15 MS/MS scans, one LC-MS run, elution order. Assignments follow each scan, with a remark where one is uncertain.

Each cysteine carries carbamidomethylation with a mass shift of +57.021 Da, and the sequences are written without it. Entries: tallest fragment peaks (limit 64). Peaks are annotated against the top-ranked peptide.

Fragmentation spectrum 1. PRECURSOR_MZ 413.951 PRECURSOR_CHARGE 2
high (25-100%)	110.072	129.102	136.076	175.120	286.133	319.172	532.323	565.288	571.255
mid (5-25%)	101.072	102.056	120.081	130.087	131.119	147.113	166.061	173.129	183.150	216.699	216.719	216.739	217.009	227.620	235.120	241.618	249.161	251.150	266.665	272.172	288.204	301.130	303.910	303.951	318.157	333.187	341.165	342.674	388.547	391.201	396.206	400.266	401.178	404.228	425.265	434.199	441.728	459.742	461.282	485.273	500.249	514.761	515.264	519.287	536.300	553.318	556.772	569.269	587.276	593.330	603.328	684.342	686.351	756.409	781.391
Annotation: no ion series assigned
Peptide call: no confident match
Part of the spectrum fits: TPHYGSQTPLHDGSR/4 at m/z 413.95, with y1+ 175.120, y3+ 319.172, y4+ 434.199, y5+ 571.255, y6+ 684.342, y7+ 781.391

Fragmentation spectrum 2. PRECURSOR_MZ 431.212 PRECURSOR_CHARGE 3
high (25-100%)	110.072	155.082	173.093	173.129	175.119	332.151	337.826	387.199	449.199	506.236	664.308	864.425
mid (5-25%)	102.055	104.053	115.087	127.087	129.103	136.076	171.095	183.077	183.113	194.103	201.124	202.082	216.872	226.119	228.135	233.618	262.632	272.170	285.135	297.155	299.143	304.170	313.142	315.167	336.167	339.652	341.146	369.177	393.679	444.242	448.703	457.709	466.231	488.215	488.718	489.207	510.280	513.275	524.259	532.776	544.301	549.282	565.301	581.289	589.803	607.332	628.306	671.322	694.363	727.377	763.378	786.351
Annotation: no ion series assigned
Peptide call: no reliable match

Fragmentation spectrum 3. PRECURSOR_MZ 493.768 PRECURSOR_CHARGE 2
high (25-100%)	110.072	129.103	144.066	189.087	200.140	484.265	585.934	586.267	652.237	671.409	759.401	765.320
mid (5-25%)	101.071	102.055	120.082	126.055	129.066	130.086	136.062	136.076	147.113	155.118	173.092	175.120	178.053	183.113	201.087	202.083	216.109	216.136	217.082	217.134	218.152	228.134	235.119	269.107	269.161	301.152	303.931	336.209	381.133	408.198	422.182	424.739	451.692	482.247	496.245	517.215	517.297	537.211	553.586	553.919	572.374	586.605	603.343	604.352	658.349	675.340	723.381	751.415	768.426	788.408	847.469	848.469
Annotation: no ion series assigned
Peptide call: unknown

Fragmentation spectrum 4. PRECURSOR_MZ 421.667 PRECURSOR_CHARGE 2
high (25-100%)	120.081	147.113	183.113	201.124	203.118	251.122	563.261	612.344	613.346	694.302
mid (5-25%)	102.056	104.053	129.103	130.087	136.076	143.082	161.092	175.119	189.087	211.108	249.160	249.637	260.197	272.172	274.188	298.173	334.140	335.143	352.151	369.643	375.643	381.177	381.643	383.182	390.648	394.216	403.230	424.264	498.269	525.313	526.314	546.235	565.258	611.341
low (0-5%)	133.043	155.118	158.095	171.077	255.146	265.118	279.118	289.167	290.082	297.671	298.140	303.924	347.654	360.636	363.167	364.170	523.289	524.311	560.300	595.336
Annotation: no ion series assigned
Peptide call: none found

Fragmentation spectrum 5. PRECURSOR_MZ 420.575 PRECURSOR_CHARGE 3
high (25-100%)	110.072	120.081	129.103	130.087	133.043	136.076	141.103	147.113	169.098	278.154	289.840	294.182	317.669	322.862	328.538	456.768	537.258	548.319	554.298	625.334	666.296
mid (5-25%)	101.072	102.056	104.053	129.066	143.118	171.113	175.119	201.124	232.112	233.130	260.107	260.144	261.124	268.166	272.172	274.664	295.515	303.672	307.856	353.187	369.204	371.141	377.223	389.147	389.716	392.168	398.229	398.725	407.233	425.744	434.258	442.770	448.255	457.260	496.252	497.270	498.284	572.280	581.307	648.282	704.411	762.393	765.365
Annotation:
| m/z | ion |
|---|---|
| 175.119 | y1+ +R |
| 548.319 | y4+ +PLY |
| 274.664 | y4++ |
| 704.411 | y6+ +GV |
| 129.066 | b2+ +AG |
| 101.072 | a2+ |
| 102.056 | imm(E) |
| 136.076 | imm(Y) |
Peptide call: AGAVEKGVPLYR (prob. 0.40)

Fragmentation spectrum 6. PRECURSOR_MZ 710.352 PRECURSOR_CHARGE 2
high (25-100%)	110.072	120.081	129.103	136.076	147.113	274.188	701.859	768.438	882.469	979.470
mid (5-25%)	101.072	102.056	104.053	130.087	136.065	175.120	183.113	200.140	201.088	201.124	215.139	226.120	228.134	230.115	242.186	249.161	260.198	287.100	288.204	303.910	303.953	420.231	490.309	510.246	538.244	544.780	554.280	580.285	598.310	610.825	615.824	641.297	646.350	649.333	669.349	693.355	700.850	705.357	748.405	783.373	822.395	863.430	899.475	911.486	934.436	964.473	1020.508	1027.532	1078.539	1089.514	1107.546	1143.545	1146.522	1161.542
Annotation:
| m/z | ion |
|---|---|
| 175.120 | y1+ +R |
| 768.438 | y7+ |
| 899.475 | y8+ +M |
| 1143.545 | y10+ +DE |
| 249.161 | a2+ |
| 101.072 | imm(Q) |
| 102.056 | imm(E) |
| 104.053 | imm(M) |
| 136.076 | imm(Y) |
Peptide call: LYDEMPPSALQR (prob. 0.30) or TNANHSNNHRVR (prob. 0.20)
Different peptides fit this precursor.

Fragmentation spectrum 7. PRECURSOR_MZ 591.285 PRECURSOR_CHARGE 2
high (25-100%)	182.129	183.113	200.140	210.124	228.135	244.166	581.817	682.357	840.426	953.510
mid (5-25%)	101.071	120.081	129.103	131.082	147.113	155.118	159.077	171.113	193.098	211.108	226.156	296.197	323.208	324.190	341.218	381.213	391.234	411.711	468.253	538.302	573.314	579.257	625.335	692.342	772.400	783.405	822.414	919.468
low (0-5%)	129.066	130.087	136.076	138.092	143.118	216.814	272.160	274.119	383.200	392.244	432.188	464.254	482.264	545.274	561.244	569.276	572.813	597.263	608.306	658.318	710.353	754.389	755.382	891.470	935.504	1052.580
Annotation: no ion series assigned
Peptide call: unassigned
Part of the spectrum fits: QVIGTGSFFPK/2 at m/z 590.82, with y1+ 147.113, b2+ 228.135, y2+ 244.166, b3+ 341.218, y3+ 391.234, y4+ 538.302, y5+ 625.335, y6+ 682.357, y7+ 783.405, y8+ 840.426, y9+ 953.510, y10+ 1052.580

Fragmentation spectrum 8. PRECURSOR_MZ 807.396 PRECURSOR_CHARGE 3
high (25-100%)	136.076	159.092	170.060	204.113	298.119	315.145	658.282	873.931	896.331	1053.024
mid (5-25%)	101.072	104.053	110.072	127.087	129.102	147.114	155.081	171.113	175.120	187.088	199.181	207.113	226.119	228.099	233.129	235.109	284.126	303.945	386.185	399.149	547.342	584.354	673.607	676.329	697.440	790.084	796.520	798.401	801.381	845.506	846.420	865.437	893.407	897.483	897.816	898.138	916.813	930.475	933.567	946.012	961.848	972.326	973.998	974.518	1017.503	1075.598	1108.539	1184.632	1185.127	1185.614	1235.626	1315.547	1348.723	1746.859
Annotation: no ion series assigned
Peptide call: no confident match

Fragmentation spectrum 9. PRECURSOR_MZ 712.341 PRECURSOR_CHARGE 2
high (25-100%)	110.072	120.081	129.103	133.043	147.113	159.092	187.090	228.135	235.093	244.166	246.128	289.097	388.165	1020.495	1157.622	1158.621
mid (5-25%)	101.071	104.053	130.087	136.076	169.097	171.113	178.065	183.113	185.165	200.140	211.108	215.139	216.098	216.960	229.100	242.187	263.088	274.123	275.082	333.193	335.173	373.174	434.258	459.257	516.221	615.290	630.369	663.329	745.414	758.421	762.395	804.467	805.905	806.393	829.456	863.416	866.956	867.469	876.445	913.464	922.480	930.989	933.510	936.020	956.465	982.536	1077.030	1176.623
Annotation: no ion series assigned
Peptide call: unidentified

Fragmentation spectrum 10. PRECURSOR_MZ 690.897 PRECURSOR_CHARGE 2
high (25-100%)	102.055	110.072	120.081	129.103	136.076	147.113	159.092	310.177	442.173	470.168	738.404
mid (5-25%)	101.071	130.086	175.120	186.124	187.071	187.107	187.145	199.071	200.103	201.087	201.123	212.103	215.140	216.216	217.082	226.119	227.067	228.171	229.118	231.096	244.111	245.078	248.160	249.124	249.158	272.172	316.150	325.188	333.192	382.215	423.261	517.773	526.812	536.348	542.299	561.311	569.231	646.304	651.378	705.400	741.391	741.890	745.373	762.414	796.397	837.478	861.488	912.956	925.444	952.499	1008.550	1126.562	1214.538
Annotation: no ion series assigned
Peptide call: no confident match

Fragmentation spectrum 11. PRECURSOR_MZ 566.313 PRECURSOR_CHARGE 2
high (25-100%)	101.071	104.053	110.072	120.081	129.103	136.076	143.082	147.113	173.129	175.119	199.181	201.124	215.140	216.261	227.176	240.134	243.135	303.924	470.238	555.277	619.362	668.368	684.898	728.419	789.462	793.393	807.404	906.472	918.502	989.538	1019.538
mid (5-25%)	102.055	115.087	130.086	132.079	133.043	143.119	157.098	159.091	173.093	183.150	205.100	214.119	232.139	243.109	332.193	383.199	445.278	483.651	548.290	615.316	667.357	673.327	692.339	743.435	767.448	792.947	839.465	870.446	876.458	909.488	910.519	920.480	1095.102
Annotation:
| m/z | ion |
|---|---|
| 175.119 | y1+ +R |
| 619.362 | y5+ |
| 789.462 | y7+ +GL |
| 918.502 | y8+ +E |
| 989.538 | y9+ +A |
| 143.082 | b2+ +AA |
| 214.119 | b3+ +A |
| 115.087 | a2+ |
| 102.055 | imm(E) |
| 104.053 | imm(M) |
Peptide call: AAAEGLMSLLR (prob. 0.80)

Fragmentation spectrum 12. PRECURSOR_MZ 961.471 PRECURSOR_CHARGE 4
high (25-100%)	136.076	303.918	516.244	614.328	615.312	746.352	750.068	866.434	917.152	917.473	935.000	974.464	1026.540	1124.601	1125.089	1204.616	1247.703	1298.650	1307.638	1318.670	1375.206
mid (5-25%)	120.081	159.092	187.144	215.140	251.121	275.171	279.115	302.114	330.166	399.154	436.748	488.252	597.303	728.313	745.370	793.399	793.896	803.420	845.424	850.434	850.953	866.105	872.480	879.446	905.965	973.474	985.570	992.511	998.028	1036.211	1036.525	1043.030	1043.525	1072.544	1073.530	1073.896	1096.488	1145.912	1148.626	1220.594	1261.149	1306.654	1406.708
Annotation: no ion series assigned
Peptide call: not identified
Part of the spectrum fits: TIDWVSFVEVMPQNQK/2 at m/z 960.98, with b2+ 215.140, y2+ 275.171, b3+ 330.166, b4+ 516.244, y5+ 614.328, b5+ 615.312, y6+ 745.370, y8+ 973.474, y9+ 1072.544, y11+ 1306.654, b11+ 1307.638

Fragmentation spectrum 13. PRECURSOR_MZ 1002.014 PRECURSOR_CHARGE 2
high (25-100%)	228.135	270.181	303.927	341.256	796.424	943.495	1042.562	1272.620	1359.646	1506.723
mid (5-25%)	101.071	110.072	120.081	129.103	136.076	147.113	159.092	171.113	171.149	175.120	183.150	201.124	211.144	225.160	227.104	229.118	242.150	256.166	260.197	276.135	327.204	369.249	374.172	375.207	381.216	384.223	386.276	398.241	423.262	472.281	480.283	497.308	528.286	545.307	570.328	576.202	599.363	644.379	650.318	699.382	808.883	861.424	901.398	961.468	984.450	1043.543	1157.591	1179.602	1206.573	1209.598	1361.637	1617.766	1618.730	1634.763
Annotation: no ion series assigned
Peptide call: no peptide assigned
Part of the spectrum fits: IGVVQFSNDVFPEFYLK/2 at m/z 1001.52, with y1+ 147.113, b2+ 171.113, y2+ 260.197, b3+ 270.181, b4+ 369.249, y3+ 423.262, b5+ 497.308, y4+ 570.328, b6+ 644.379, y6+ 796.424, y7+ 943.495, y8+ 1042.562, y9+ 1157.591

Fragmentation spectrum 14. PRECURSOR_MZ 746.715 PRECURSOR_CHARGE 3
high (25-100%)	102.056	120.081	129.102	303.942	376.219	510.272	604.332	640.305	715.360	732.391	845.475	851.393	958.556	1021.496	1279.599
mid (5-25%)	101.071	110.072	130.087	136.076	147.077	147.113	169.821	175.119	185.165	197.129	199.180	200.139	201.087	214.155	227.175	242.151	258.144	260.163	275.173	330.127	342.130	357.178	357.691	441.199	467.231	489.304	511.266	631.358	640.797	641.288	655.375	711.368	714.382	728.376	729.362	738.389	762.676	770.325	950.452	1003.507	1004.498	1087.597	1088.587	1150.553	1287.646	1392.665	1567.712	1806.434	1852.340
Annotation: no ion series assigned
Peptide call: unidentified

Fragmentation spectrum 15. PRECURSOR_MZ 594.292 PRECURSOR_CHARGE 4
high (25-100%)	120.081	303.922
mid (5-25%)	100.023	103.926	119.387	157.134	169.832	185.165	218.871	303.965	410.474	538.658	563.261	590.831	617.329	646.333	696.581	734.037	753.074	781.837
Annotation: no ion series assigned
Peptide call: not identified

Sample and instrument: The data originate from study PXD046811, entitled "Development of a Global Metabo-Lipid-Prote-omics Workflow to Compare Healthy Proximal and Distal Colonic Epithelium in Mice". The sample was taken from Mus musculus. Sample conditions: genotype: wild type; health: healthy. The digestion used trypsin. Acquisition details: instrument Q Exactive HF-X, fragmentation HCD.